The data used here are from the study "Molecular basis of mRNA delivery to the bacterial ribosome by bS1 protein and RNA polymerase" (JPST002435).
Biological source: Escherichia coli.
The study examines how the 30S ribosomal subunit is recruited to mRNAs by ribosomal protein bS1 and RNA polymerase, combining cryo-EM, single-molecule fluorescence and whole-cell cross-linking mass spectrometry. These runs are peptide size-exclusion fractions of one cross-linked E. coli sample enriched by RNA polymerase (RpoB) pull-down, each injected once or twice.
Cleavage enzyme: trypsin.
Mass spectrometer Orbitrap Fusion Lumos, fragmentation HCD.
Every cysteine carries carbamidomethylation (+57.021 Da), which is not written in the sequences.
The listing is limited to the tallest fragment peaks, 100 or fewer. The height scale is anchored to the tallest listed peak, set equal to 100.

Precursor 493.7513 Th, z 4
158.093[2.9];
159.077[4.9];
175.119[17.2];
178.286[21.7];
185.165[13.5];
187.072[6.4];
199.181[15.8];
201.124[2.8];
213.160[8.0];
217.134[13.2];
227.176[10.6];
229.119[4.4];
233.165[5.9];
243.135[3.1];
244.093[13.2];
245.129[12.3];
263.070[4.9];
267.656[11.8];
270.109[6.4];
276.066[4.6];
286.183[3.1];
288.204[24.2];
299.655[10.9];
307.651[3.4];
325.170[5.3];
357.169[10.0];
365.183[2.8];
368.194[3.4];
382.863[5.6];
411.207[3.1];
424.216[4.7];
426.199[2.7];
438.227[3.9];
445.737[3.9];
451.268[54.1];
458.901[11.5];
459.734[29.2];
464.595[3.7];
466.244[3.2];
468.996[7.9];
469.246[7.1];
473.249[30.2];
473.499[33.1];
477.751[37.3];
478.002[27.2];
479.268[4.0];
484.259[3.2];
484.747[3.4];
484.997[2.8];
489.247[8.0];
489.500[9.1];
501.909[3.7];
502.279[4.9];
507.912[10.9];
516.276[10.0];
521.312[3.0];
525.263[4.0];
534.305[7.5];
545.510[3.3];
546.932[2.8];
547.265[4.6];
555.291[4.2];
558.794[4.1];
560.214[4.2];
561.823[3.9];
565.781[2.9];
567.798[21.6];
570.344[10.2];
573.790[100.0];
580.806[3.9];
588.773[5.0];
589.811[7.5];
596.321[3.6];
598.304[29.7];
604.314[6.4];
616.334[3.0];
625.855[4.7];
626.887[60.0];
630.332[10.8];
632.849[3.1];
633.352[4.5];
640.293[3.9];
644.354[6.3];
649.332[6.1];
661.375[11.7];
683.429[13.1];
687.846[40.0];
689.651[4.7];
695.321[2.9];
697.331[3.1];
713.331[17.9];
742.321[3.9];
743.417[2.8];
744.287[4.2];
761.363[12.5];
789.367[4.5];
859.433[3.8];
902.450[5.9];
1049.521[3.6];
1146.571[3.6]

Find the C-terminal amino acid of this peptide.
R = arginine.

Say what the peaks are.
175.12 [y(1) +R] | 288.20 [y(2) +L] | 451.27 [y(3) +Y] | 598.30 [y(4) +M[+15.9949]] | 299.66 [y(4)²⁺] | 713.33 [y(5) +D] | 357.17 [y(5)²⁺] | 245.13 [b(2) +PF] | 596.32 [b(5) +ITH] | 424.22 [b(7)²⁺ +HN] | 459.73 [b(8)²⁺ +A] | 516.28 [b(9)²⁺ +L] | 1146.57 [b(10) +D] | 573.79 [b(10)²⁺] | 382.86 [b(10)³⁺] | 630.33 [b(11)²⁺ +L] | 687.85 [b(12)²⁺ +D] | 458.90 [b(12)³⁺] | 761.36 [b(13)²⁺ +M[+15.9949]] | 507.91 [b(13)³⁺] | 158.09 [y(1)-NH3] | 534.31 [y(4)-CH4SO] | 267.66 [y(4)-CH4SO²⁺] | 649.33 [y(5)-CH4SO] | 695.32 [y(5)-H2O] | 325.17 [y(5)-CH4SO²⁺] | 217.13 [a(2)] | 477.75 [prec-CH4SO⁴⁺] | 489.25 [prec-H2O⁴⁺] | 201.12 [int. LD-CO] | 229.12 [int. LD] | 263.07 [int. DM[+15.9949]] | 478.00 [prec-CH4SO⁴⁺ M+1] | 489.50 [prec-H2O⁴⁺ M+1]

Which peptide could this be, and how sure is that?
PFITHHNALDLDM[+15.9949]YLR
Chance of being right: 0.99

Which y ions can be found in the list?
y1, y2, y3, y4 and y5.

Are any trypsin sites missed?
There are none.